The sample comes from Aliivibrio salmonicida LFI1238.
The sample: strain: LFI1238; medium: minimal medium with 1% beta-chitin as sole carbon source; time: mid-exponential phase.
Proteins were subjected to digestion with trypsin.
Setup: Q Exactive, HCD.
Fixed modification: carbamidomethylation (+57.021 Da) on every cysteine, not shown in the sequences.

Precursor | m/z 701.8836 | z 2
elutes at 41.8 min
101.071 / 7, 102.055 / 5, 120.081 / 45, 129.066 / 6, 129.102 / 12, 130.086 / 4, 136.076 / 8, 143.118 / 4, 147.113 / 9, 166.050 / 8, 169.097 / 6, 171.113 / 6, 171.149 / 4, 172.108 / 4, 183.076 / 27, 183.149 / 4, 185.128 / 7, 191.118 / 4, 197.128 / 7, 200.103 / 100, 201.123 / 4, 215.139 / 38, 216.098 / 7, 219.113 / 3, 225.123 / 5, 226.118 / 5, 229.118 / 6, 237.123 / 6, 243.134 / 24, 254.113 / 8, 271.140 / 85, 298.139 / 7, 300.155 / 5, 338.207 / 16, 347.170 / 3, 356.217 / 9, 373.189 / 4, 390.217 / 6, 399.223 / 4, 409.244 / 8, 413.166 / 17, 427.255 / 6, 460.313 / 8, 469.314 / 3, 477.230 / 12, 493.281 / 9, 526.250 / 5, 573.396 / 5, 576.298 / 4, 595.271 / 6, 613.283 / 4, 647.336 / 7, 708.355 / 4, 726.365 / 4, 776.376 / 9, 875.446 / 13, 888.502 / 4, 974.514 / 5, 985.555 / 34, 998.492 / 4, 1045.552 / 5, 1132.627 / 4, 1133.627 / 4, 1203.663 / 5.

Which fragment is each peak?
147.113 y1 +K, 460.313 y4 +SLL, 573.396 y5 +I, 888.502 y8 +AED, 985.555 y9 +P, 493.281 y9^2, 1132.627 y10 +F, 1203.663 y11 +A, 200.103 b2 +AQ, 271.140 b3 +A, 129.102 y1-18, 130.086 y1-17, 183.076 b2-17, 254.113 b3-17, 172.108 a2, 169.097 int PA, 191.118 int AF-28, 201.123 int IS, 219.113 int AF, 229.118 int DI, 298.139 int PAE, 347.170 int QAF, 413.166 int PAED, 526.250 int PAEDI, 613.283 int PAEDIS, 101.071 imm. Q, 102.055 imm. E, 120.081 imm. F, 1133.627 y10 isotope

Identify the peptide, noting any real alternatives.
AQAFPAEDISLLK (0.99)

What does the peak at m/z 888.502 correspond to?
m/z 888.502 = y8; the last 8 residues (AEDISLLK), charge 1+.